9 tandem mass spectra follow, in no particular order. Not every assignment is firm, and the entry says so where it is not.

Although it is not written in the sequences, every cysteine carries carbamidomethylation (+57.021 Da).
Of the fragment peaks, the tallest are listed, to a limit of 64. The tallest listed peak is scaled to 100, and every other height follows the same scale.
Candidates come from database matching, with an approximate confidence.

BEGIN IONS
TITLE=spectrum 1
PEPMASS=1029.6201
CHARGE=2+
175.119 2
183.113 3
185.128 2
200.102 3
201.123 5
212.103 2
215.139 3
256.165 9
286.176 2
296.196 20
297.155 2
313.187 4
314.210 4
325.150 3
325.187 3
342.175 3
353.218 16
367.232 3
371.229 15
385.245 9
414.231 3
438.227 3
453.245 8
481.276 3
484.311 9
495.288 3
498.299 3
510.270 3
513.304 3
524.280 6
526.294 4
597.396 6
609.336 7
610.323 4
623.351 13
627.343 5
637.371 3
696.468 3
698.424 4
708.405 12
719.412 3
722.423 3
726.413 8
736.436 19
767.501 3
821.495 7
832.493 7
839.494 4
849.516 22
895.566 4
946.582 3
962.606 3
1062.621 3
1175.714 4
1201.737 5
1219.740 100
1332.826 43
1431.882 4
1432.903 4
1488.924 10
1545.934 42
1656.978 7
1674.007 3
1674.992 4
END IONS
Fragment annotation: nothing assigned
Matches: no peptide assigned

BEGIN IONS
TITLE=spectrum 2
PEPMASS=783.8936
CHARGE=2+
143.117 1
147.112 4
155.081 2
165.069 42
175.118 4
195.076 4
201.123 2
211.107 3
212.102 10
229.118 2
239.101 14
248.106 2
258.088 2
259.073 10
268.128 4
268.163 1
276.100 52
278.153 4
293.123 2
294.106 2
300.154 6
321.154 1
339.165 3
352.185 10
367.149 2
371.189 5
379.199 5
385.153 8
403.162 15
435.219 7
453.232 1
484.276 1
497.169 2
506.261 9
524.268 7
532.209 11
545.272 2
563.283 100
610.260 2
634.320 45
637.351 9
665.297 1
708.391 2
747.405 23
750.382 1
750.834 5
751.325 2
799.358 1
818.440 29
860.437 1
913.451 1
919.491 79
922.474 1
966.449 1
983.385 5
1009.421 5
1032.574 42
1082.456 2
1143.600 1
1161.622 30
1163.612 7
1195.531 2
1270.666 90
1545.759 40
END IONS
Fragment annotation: nothing assigned
Matches: none found

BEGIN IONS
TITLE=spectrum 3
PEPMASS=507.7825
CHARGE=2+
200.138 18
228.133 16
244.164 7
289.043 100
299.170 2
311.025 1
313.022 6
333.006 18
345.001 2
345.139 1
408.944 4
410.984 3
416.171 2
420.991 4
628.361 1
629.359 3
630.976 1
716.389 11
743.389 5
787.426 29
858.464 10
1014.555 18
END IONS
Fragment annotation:
- y2, 244.164
- y6, 629.359
- y7, 716.389
- y8, 787.426
- y9, 858.464
- b2, 228.133
- b3, 299.170
- a2, 200.138
- precursor, 1014.555
- internal ASGE, 345.139
Matches: {"K(fo)AASGEAKPK": "90%"}
Modifications: formylation on K1 | Monoisotopic mass: 1013.5506 Da | Precursor error: -0.1 ppm | Intensity explained: 44% | Order not fixed by the main ion series: G5-K8, P9-K10

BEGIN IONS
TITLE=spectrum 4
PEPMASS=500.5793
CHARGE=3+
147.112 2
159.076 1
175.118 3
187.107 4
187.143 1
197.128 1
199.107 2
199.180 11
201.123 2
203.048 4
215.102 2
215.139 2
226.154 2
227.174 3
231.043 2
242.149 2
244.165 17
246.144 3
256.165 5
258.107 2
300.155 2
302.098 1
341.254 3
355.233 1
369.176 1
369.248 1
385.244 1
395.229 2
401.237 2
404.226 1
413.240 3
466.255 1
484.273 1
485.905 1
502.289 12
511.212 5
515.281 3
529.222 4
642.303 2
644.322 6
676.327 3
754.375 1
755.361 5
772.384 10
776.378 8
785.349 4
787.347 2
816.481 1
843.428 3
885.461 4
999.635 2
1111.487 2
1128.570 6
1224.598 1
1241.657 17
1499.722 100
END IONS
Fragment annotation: nothing assigned
Matches: no peptide assigned

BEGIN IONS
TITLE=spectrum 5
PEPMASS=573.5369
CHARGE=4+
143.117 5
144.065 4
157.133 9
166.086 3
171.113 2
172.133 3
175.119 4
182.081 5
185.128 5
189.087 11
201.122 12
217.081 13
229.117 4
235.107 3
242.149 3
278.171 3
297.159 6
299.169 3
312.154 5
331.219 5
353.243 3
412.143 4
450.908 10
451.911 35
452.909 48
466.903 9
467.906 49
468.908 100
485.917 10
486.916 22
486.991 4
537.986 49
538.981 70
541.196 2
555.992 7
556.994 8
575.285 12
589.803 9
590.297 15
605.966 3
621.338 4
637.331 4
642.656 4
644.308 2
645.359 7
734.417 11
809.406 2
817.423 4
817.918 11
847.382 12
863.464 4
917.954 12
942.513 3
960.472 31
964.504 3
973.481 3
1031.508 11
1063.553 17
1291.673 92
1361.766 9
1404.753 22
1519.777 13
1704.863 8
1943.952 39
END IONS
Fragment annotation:
- y1, 175.119
- y2, 331.219
- y4(2+), 297.159
- y8, 1063.553
- y9(2+), 589.803
- y10, 1291.673
- y11, 1404.753
- y12, 1519.777
- y13(2+), 817.423
- y14, 1704.863
- b2, 217.081
- y10-H2O(2+), 637.331
- y16-H2O, 1943.952
- b3-H2O, 312.154
- a2, 189.087
Matches: {"DTLQEANDILN(deam)NLKDFDRR": "85%", "DTLQEANDILNN(deam)LKDFDRR": "15%"}
Modifications: deamidation on N11 | Monoisotopic mass: 2290.1190 Da | Precursor error: -0.2 ppm | Intensity explained: 28% | Order not fixed by the main ion series: D1-T2, L3-E5, N12-D15, F16-D17

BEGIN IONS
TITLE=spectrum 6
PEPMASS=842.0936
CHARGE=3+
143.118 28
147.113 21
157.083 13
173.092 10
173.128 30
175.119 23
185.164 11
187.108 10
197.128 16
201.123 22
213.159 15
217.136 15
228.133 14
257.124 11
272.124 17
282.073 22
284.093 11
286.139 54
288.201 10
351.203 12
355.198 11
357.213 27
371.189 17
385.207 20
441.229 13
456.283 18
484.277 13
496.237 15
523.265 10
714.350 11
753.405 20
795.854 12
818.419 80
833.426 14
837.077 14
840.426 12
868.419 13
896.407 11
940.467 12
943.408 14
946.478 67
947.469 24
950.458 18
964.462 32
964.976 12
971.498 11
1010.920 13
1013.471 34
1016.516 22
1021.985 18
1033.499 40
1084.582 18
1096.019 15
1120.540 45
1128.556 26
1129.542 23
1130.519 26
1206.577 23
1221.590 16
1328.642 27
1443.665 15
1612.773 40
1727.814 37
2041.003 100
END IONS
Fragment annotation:
- y1, 147.113
- y7, 840.426
- y10, 1129.542
- y12, 1328.642
- y15, 1612.773
- y16, 1727.814
- y18(2+), 964.462
- y19, 2041.003
- b3, 286.139
- b4, 385.207
- b5, 484.277
- a2, 143.118
- a4, 357.213
- a5, 456.283
- internal AQG, 257.124
- internal GDV, 272.124
Matches: {"IGDVVLSIDGINAQGMTHLEAQN(deam)K": "80%", "IGDVVLSIDGINAQGMTHLEAQ(deam)NK": "5%"}

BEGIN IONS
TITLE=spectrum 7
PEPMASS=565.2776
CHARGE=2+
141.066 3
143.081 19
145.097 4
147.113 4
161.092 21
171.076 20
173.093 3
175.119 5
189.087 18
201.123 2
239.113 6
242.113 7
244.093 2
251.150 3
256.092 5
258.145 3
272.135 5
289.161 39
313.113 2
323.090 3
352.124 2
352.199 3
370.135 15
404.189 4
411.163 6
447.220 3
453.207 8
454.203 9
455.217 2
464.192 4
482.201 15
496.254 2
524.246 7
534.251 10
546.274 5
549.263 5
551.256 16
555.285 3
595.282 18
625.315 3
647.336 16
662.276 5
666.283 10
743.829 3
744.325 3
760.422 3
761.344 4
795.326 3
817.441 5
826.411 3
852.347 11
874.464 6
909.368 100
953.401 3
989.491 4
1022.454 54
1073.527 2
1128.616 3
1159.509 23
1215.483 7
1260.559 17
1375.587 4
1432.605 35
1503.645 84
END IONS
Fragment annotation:
- y1, 147.113
- y5, 647.336
- y6, 760.422
- y7, 874.464
- y8, 989.491
- b1, 141.066
- b2, 256.092
- b3, 370.135
- b3-H2O, 352.124
Matches: {"(+26)-NDNLEKENK": "40%", "none of these": "60%"}

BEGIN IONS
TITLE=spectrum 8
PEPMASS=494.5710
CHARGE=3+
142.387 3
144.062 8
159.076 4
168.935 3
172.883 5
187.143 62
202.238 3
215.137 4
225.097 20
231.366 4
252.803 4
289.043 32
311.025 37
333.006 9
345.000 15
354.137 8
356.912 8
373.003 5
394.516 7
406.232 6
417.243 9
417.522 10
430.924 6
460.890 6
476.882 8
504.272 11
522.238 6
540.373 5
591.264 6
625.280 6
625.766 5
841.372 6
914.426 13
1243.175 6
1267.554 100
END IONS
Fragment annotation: nothing assigned
Matches: unassigned

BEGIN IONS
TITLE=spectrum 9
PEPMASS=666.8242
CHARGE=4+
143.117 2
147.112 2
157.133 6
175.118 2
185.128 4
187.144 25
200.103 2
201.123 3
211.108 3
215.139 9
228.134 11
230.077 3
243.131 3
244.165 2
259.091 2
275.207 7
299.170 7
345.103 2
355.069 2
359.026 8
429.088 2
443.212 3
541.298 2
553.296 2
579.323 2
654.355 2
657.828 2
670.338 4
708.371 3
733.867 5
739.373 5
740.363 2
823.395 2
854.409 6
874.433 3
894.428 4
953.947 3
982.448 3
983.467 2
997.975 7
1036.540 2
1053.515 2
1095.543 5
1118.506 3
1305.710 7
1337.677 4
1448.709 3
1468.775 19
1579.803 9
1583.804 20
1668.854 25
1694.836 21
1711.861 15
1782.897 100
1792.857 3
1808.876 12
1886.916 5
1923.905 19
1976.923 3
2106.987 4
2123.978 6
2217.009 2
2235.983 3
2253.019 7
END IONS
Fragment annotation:
- y1, 147.112
- y2, 275.207
- y4, 553.296
- y5, 739.373
- y6, 854.409
- y8, 1095.543
- y10, 1337.677
- y11(2+), 733.867
- y12, 1579.803
- y13, 1694.836
- y14, 1808.876
- y15, 1923.905
- y16(2+), 997.975
- y17, 2123.978
- y18, 2253.019
- b2, 228.134
- b3, 299.170
- b5, 541.298
- b6, 670.338
- y11-H2O, 1448.709
- y15-NH3(2+), 953.947
- y16-H2O, 1976.923
- y18-NH3, 2235.983
- y18-NH3(2+), 1118.506
- b2-NH3, 211.108
- b16-H2O, 1792.857
- internal N(deam)ND, 345.103
- internal ALEE, 443.212
Matches: {"VQALEEAN(deam)NDLENKIQDWYDKK": "75%", "VQALEEANN(deam)DLENKIQDWYDKK": "20%"}

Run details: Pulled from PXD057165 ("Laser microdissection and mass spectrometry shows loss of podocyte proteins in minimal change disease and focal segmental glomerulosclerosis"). The specimen is from Homo sapiens. Proteins were proteolysed with trypsin. The experiment used Q Exactive as its mass spectrometer.